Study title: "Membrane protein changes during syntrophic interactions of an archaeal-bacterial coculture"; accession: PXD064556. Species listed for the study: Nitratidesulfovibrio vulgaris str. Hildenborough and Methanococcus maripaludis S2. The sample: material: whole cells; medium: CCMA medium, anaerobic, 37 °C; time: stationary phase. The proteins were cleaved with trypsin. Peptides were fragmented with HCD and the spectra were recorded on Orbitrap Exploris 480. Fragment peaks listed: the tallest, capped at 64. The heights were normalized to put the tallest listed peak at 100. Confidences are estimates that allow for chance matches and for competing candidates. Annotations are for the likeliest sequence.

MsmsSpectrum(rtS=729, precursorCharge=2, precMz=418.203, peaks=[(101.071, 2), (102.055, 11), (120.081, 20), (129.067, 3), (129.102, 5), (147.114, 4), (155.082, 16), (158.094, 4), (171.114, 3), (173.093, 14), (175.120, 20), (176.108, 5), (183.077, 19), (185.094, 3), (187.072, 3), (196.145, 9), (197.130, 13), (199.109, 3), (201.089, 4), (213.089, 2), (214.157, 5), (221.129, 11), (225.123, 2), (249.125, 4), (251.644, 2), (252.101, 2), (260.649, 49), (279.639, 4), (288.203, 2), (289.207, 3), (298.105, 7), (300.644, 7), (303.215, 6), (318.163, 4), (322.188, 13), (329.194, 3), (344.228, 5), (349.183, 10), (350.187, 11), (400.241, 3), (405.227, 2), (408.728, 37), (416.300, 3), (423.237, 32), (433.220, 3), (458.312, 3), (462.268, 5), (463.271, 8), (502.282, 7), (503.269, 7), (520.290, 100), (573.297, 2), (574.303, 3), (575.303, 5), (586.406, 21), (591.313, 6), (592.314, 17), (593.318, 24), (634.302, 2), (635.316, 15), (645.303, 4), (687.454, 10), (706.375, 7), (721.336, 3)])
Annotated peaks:
m/z 102.055: a1+
m/z 120.081: imm(F)
m/z 158.094: y1-NH3+
m/z 171.114: internal PT-CO
m/z 173.093: a2+
m/z 175.120: y1+
m/z 183.077: b2-H2O+
m/z 185.094: internal DP-CO
m/z 187.072: internal AD
m/z 199.109: internal PT
m/z 201.089: b2+
m/z 213.089: internal DP
m/z 221.129: internal TF-CO
m/z 249.125: internal TF
m/z 251.644: y4-H2O++
m/z 260.649: y4++
m/z 298.105: b3-H2O+
m/z 318.163: y5++
m/z 322.188: y2+
m/z 405.227: y3-H2O+
m/z 423.237: y3+
m/z 502.282: y4-H2O+
m/z 520.290: y4+
m/z 635.316: y5+
Top hit: EADPTFR
Confidence: firm
Also possible: none close
Modified residues: none; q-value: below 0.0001; Precursor neutral mass: 834.391 Da